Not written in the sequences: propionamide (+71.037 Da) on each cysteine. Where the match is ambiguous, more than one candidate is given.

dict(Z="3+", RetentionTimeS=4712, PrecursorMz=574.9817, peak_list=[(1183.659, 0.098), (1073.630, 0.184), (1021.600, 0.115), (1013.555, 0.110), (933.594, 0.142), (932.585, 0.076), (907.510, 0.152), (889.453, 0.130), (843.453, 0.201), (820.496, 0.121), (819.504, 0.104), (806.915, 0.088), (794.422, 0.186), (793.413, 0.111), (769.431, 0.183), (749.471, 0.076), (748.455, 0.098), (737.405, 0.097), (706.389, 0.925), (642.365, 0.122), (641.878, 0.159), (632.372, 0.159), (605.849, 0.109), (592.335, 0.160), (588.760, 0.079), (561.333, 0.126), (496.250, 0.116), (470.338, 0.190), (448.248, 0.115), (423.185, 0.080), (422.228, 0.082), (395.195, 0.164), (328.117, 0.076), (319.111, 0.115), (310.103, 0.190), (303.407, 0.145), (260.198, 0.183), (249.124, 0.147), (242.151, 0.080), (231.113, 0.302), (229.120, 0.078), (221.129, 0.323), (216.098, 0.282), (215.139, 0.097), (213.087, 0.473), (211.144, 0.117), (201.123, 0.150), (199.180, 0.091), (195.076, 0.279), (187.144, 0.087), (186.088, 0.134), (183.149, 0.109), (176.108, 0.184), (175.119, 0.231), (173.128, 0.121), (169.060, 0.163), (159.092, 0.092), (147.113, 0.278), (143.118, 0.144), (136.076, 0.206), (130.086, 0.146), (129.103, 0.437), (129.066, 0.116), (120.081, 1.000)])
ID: GQPMVHGALSLALSSVR
How sure: 90%
Modifications: none
Theoretical neutral mass: 1721.9247 Da
Share of listed intensity explained: 12%
Bond coverage: 7 of 16
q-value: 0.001
From protein: Tyrosine-protein phosphatase non-receptor type 23 (PTPN23, Q9H3S7)
Location: 1308-1324
Taxon: Homo sapiens
Measured neutral mass: 1721.923 Da
Fragment ions: {"175.119": "y1+", "1073.630": "y11+", "769.431": "y15++", "169.060": "b2-NH3+", "632.372": "y6+", "186.088": "b2+", "561.333": "y5+", "448.248": "y4+", "605.849": "y12++"}

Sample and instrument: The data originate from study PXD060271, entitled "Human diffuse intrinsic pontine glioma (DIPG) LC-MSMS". The sample derives from Homo sapiens. Digested with trypsin. The mass spectrometer used was Q Exactive HF, with HCD as the fragmentation method.